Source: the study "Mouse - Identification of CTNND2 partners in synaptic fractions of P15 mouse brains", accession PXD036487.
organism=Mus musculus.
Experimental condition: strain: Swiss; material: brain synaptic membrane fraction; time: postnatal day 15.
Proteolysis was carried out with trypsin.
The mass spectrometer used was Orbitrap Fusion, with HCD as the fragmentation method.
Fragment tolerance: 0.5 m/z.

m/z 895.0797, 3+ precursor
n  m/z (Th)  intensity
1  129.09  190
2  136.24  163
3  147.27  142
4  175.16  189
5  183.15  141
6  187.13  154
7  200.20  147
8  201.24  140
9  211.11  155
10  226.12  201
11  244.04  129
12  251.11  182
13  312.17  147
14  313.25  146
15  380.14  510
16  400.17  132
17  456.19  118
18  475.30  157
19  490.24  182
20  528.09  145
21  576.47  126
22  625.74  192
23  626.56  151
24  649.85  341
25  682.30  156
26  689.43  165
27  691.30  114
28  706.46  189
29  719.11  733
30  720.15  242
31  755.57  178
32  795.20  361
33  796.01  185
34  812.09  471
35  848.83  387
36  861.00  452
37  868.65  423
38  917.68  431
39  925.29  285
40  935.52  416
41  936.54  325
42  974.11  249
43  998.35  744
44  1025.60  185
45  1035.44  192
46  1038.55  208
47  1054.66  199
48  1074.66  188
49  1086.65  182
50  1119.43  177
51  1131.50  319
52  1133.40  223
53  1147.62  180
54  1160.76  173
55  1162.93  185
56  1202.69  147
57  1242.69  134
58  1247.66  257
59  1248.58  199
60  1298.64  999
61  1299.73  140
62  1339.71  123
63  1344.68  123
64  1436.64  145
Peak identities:
ion	m/z
y4	490.24
y9	1054.66
y11^2	625.74
y12^2	682.30
y16^2	861.00
y17^2	917.68
y18^2	974.11
y18^3	649.85
y19^2	1038.55
y21^2	1131.50
y25^2	1298.64
y16-98^2	812.09
y17-98^2	868.65
y18-98^2	925.29
y1 or b2	175.16
b3-18 or y2-18	244.04
b24-98^2 or y23-98^2	1162.93
b24-18^2 or y23-18^2	1202.69
Best candidate: SSSCGDAELLGQATLPVGS[Phospho]PSRPMSR (confidence 85%); SSSCGDAELLGQATLPVGSPS[Phospho]RPMSR (confidence 5%)
Modified residues: phosphorylation on S19; Formula: C106H180N33O42PS2; Precursor mass error: +1.1 ppm; Matched intensity: 36%; Backbone bonds with an ion: 10 of 25; Taxon: Mus musculus; Precursor neutral mass: 2682.217 Da